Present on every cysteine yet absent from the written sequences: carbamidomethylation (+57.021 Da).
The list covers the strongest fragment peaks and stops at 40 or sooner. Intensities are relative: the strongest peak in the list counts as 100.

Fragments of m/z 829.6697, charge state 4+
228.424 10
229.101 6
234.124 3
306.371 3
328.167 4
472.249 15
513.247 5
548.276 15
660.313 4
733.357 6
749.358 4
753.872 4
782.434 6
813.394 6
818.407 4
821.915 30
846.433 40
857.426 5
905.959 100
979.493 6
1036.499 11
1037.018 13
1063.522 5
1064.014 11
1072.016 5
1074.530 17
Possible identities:
#1 KGM[+15.9949]DTLALPMVANFPAPPTEEASTAIWRER	0.90
PTMs: oxidation on M3 | Formula: C146H231N39O45S2 | Calculated mass: 3314.6428 Da | Precursor error: +2.1 ppm | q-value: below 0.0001 | Neutral mass: 3314.650 Da
Ion assignments:
228.424 10 ?
229.101 6 PM internal
234.124 3 ?
306.371 3 ?
328.167 4 PMV internal
472.249 15 b9 2+
513.247 5 PMVAN internal
548.276 15 y14 3+
660.313 4 PMVANF internal
733.357 6 b7
749.358 4 ?
753.872 4 ?
782.434 6 b8-CH4SO
813.394 6 y14-NH3 2+
818.407 4 ?
821.915 30 y14 2+
846.433 40 b8
857.426 5 y15 2+
905.959 100 y16 2+
979.493 6 y17 2+
1036.499 11 y18 2+
1037.018 13 ?
1063.522 5 y19-NH3 2+
1064.014 11 ?
1072.016 5 y19 2+
1074.530 17 b10

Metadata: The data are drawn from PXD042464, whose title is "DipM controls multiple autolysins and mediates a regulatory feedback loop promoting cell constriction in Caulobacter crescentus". Biological source: Caulobacter vibrioides. Recorded for this sample: strain: NA1000 derivative; material: cells; extract: anti-FLAG co-immunoprecipitation after formaldehyde crosslinking. Digest: trypsin. Instrument and fragmentation method: Q Exactive Plus, HCD.